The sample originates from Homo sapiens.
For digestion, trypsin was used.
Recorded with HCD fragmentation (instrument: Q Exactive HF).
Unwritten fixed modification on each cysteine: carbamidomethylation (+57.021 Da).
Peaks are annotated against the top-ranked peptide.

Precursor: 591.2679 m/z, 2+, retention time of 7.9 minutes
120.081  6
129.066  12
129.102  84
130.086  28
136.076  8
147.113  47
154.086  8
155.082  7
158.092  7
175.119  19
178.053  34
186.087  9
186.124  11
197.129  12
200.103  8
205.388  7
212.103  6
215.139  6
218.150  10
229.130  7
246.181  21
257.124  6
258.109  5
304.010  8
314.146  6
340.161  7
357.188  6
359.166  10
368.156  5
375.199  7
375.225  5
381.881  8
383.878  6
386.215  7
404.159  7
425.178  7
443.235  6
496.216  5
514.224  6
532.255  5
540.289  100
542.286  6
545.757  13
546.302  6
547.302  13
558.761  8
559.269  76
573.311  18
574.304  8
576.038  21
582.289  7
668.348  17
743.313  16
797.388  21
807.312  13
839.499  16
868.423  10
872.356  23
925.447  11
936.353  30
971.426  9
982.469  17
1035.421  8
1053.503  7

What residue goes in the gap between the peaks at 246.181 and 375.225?
The residue matching the gap of 129.044 is glutamate (E), residue mass 129.043.

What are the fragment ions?
129.102 y1-H2O, 130.086 y1-NH3, 147.113 y1, 246.181 y2, 375.225 y3, 404.159 b6++, 532.255 b4, 559.269 precursor-CH4SO++, 743.313 b6-CH4SO, 807.312 b6, 872.356 b7-CH4SO, 936.353 b7, 971.426 b8-CH4SO, 1035.421 b8

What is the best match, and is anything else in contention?
M[Oxidation]REVCDEVK
Match confidence: 0.99